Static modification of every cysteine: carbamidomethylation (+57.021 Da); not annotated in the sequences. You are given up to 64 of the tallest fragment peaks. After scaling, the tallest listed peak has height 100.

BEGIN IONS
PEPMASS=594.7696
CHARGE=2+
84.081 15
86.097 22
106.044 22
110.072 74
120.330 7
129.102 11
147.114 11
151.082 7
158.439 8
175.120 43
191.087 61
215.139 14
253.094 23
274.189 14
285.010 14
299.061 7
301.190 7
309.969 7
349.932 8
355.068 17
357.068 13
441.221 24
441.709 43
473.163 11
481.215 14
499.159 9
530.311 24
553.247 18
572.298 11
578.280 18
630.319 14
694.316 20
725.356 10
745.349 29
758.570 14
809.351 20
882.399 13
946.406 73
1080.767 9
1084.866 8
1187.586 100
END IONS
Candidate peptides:
#1 IEHDSM[Oxidation]GEVR - 99%
Theoretical neutral mass: 1187.5241 Da
Error: +0.5 ppm
Bonds covered: 5 of 9
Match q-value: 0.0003
Protein: Fumarate hydratase class II (fumC, A0ABY3YZL9)
Protein positions: 9-18
Taxon: Streptomyces rimosus
Neutral mass: 1187.525 Da
Stretches of unproven order: I1-E2, S5-E8
What each peak is: immonium L/I = 86.097; immonium H = 110.072; y1 = 175.120; a2 = 215.139; y2 = 274.189; y6-CH4SO = 630.319; y6 = 694.316; y7-CH4SO = 745.349; y7 = 809.351; y8 = 946.406

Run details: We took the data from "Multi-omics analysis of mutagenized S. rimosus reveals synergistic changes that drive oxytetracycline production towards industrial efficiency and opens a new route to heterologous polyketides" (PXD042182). The sample under study is from Streptomyces rimosus subsp. rimosus. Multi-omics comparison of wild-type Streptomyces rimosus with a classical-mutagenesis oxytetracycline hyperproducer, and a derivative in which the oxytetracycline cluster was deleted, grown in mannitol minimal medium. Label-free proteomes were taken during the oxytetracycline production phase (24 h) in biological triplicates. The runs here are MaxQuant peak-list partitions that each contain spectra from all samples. Sample conditions: material: cells. Proteins were proteolysed with trypsin. Instrument used: Q Exactive HF. These are deconvoluted peaks, so an ion of higher charge, the precursor included, can appear at its 1+ m/z.